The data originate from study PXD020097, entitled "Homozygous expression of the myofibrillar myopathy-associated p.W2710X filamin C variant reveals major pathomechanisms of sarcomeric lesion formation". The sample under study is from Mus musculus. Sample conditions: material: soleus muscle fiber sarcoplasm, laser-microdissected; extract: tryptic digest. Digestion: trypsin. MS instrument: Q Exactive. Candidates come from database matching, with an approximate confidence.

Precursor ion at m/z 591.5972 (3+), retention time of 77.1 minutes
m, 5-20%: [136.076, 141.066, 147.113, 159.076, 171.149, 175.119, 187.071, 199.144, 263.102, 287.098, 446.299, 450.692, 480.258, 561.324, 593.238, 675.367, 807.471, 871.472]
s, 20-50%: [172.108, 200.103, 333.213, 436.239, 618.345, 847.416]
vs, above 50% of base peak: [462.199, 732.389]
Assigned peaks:
| m/z | ion |
|---|---|
| 147.113 | y1+ +K |
| 333.213 | y3+ +SV |
| 446.299 | y4+ +I |
| 561.324 | y5+ +D |
| 618.345 | y6+ +G |
| 675.367 | y7+ +G |
| 732.389 | y8+ +G |
| 847.416 | y9+ +D |
| 200.103 | b2+ +[+57.0215]-AA |
| 462.199 | b4+ +FD |
| 593.238 | b5+ +M |
| 172.108 | a2+ |
| 159.076 | DA-CO internal |
| 187.071 | DA internal |
| 263.102 | FD internal |
| 287.098 | DGGG internal |
Peptide candidates:
1. [+57.0215]-AAFDMFDADGGGDISVK 0.75
2. something unlisted 0.25
Precursor neutral mass: 1771.770 Da